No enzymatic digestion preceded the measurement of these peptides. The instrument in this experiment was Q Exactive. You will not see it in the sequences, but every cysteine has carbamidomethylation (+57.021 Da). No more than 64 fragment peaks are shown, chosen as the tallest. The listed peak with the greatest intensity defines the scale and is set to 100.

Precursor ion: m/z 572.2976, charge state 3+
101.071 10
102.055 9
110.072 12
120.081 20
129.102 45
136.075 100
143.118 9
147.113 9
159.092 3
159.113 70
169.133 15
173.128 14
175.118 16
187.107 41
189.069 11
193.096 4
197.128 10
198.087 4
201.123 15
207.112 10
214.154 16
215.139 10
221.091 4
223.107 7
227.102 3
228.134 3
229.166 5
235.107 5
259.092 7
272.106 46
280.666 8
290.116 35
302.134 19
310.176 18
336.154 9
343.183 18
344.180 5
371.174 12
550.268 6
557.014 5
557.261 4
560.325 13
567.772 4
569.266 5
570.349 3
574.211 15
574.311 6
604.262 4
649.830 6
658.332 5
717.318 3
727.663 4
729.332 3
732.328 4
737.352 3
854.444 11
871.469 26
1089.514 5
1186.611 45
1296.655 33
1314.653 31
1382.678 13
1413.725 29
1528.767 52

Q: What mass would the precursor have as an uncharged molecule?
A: 1713.871 Da, the result of (m/z minus 1.00728) times 3.

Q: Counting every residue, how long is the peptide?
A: Its length is 15 residues.

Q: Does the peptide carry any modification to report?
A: No reportable modification.

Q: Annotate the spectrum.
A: 175.118 y1 +R, 560.325 y4 +QRT, 280.666 y4++, 871.469 y7 +PVD, 1186.611 y10 +SVE, 1413.725 y12 +VQ, 1528.767 y13 +D, 187.107 b2 +SV, 302.134 b3 +D, 658.332 y5-NH3, 854.444 y7-NH3, 1296.655 y11-H2O, 159.113 a2, 169.133 PV-CO internal, 197.128 PV internal, 227.102 EP internal, 228.134 VQ internal, 101.071 imm. Q, 102.055 imm. E

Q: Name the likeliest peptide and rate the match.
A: SVDVQSVEPVDQRTR - 0.99

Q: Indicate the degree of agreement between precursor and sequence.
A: The calculated m/z equals 572.2955; accordingly, the error equals +3.7 ppm.